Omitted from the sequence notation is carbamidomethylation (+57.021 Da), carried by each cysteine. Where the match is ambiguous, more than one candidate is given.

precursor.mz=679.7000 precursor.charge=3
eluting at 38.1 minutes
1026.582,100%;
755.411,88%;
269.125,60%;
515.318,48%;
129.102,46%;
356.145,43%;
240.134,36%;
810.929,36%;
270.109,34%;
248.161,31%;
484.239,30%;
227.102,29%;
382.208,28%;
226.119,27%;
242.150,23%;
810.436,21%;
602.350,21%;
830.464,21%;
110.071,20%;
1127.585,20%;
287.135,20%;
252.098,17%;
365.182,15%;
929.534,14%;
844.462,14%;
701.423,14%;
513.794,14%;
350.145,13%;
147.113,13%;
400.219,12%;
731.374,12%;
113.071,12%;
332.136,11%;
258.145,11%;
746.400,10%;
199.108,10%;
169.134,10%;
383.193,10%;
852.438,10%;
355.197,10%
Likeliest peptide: ER[+0.9840]IQPEEKPVEVSPAVTK [almost certain, 99%]
Calculated monoisotopic mass: 2036.0790 Da; Mass error: -0.4 ppm; Intensity explained: 85%; From protein: Spartin (SPART, Q8N0X7); Location: 458-475; Organism: Homo sapiens; Measured neutral mass: 2036.078 Da; Order not shown by the fragments: E1-R2, P5-K8, P14-V16
Assignments:
1026.582,100% y10;
755.411,88% y14++;
269.125,60% b2-H2O;
515.318,48% y5;
129.102,46% y1-H2O;
356.145,43% int(PEE);
240.134,36% int(EK-H2O);
810.929,36% y15-NH3++;
270.109,34% b2-NH3;
248.161,31% y2;
484.239,30% int(PEEK);
227.102,29% int(PE);
382.208,28% b3-H2O;
226.119,27% int(QP);
242.150,23% int(IQ);
810.436,21% y15-H2O++;
602.350,21% y6;
830.464,21% y8;
110.071,20% unknown;
1127.585,20% unknown;
287.135,20% b2;
252.098,17% unknown;
365.182,15% unknown;
929.534,14% y9;
844.462,14% unknown;
701.423,14% y7;
513.794,14% y10++;
350.145,13% unknown;
147.113,13% y1;
400.219,12% b3;
731.374,12% unknown;
113.071,12% unknown;
332.136,11% unknown;
258.145,11% int(EK);
746.400,10% y14-H2O++;
199.108,10% int(PE-CO);
169.134,10% unknown;
383.193,10% b3-NH3;
852.438,10% unknown;
355.197,10% int(EKP)

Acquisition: Origin (species): Homo sapiens. Proteolysis: trypsin. The fragmentation method was HCD.